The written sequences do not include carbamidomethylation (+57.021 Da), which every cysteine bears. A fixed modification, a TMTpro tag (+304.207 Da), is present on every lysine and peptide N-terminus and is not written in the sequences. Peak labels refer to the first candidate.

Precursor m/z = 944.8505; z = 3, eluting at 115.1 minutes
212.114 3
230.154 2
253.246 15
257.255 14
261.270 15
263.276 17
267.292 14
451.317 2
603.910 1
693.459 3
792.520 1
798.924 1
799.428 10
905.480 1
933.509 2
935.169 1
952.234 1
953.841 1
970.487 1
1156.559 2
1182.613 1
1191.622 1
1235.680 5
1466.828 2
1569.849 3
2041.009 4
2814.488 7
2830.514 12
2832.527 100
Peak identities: 451.317 = y1; 693.459 = y3; 792.520 = y4; 1235.680 = y8; 1466.828 = b8; 799.428 = b9++; 970.487 = b12++; 2041.009 = b13; 1191.622 = b16++; 1182.613 = b16-H2O++; 2832.527 = p
Possible peptides:
* KDENSINGMPNMTVELK (good)
Modifications: only the fixed ones | Monoisotopic mass: 2831.5343 Da | Error: -1.6 ppm | Matched intensity: 54% | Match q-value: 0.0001 | Order taken from the database: K1-G8, P10-M12, E15-L16

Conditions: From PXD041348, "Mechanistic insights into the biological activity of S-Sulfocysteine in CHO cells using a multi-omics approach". Sample: Cricetulus griseus. Experimental condition: run type: fraction series; strain: CHO-K1 GS; material: cells; extract: tryptic peptides, high pH reversed-phase fraction; fraction: fraction 3. Protein digestion was performed with trypsin. Acquired on timsTOF Pro.